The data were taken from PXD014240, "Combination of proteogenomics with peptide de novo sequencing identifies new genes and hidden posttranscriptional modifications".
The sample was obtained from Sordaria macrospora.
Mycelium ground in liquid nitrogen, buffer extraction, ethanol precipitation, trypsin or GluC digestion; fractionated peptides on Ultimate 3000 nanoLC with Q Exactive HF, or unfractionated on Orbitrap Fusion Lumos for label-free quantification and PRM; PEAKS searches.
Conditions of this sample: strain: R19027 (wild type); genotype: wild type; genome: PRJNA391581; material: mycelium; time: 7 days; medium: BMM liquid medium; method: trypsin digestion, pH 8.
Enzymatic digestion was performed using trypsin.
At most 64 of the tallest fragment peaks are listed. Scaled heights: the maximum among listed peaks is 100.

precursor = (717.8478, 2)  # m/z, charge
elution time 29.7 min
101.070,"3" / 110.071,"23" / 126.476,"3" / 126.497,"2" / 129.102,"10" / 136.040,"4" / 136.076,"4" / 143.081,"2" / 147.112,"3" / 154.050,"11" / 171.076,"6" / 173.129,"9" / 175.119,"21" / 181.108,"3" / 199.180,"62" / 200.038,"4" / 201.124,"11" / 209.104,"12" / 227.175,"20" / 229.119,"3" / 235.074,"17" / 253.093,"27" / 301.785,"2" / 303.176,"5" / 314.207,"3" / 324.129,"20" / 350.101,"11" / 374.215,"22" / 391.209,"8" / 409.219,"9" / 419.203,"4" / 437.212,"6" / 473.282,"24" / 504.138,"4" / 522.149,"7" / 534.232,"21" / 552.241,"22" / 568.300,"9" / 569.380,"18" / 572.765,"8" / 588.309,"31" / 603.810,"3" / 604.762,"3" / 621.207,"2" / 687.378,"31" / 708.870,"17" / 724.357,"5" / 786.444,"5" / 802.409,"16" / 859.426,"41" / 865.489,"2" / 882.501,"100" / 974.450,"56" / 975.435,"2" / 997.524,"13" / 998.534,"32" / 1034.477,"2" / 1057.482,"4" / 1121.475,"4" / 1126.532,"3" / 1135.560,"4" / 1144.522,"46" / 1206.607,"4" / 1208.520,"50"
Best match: IISM[Oxidation]DGDVDVAQR (99%)
Calculated monoisotopic mass: 1433.6820 Da; Backbone bonds with an ion: 11 of 12; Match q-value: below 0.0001; Species: Sordaria macrospora; Residues whose order the peaks leave open: none
Peak labels:
199.180	a2
974.450	y9
1208.520	y11
1144.522	y11-CH4SO
859.426	y8
687.378	y6
588.309	y5
473.282	y4
552.241	y10-H2O++
374.215	y3
175.119	y1
227.175	b2
235.074	internal SM[Oxidation]
802.409	y7
350.101	internal SM[Oxidation]D
201.124	internal IS
173.129	internal IS-CO
572.765	y11-CH4SO++
303.176	y2
1057.482	y10-CH4SO
101.070	imm. Q
314.207	b3
604.762	y11++